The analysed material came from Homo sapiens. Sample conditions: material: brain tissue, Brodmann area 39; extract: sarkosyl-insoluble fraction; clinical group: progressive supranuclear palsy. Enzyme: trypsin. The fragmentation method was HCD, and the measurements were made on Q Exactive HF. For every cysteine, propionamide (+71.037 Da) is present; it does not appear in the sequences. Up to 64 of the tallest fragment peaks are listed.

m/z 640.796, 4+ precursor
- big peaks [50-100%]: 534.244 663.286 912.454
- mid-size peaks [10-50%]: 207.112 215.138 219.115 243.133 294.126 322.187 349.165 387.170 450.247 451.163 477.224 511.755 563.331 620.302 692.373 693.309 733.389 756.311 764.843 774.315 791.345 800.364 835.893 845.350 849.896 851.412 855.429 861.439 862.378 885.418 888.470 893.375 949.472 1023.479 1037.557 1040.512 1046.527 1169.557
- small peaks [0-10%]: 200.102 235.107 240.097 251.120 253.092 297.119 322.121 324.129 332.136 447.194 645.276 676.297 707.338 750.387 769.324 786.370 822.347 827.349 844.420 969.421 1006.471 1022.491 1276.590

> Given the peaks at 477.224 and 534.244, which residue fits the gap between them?
The step is 57.020; glycine (G) has residue mass 57.021 and matches it.

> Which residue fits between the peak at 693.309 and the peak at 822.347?
The gap comes to 129.038. The residue that fits is glutamate (E), residue mass 129.043.

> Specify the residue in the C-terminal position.
Arginine (R)

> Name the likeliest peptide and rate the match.
CFEKNEAIQAAHDAVAQEGQCR (prob. 0.99)

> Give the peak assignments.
{"int. QA": 200.102, "int. HD": 253.092, "a2": 294.126, "b2": 322.121, "int. AHD": 324.129, "y2-17": 332.136, "y2": 349.165, "y6-18^2": 387.170, "b7^2": 447.194, "b3": 451.163, "y3": 477.224, "y4": 534.244, "y5-18": 645.276, "y5": 663.286, "b5": 693.309, "b12^2": 707.338, "b13^2": 764.843, "y6-17": 774.315, "y6": 791.345, "b14^2": 800.364, "b6": 822.347, "y7-17": 845.350, "b15^2": 849.896, "y7": 862.378, "b16^2": 885.418, "b7": 893.375, "b8": 1006.471, "b11": 1276.590}

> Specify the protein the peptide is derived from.
Ubiquitin carboxyl-terminal hydrolase isozyme L1 (UCHL1, P09936), residues 132 to 153.

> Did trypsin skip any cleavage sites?
1; cleavage was missed after K4.